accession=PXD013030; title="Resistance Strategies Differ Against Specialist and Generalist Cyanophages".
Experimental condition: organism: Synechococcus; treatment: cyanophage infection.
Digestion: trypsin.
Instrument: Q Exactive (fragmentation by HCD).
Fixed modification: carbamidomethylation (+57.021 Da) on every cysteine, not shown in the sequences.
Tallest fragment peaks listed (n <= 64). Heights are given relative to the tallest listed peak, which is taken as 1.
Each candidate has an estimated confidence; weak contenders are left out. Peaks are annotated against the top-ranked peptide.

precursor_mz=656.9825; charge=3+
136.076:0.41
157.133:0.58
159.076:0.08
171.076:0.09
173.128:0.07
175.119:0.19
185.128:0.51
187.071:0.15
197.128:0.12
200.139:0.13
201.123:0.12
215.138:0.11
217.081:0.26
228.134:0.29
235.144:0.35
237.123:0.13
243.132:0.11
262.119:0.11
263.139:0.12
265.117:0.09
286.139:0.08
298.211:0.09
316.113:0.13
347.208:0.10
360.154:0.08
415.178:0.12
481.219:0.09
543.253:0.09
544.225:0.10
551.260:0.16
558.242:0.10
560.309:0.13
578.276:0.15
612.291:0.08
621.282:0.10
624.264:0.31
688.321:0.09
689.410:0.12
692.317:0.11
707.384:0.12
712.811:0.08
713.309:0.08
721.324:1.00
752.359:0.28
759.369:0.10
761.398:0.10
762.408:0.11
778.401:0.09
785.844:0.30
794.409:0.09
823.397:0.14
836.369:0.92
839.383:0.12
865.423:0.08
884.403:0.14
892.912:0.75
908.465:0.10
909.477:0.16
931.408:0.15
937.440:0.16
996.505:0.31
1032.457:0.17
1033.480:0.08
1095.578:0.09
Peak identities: 157.133 -> a2; 173.128 -> internal SL-CO; 175.119 -> y1; 185.128 -> b2; 197.128 -> internal LT-H2O; 201.123 -> internal SL; 215.138 -> internal LT; 262.119 -> internal FN; 298.211 -> b3; 560.309 -> y5; 707.384 -> y6; 712.811 -> y13-NH3++; 713.309 -> y13-NH3++ 13C; 721.324 -> y13++; 785.844 -> y14++; 794.409 -> y7; 836.369 -> y15++; 884.403 -> y16-NH3++; 892.912 -> y16++; 908.465 -> y8
Candidate sequences:
1. ALLTEPQDGNNSFNSLAR + a sodium ion in place of a proton (+21.982 Da) (site open) - strong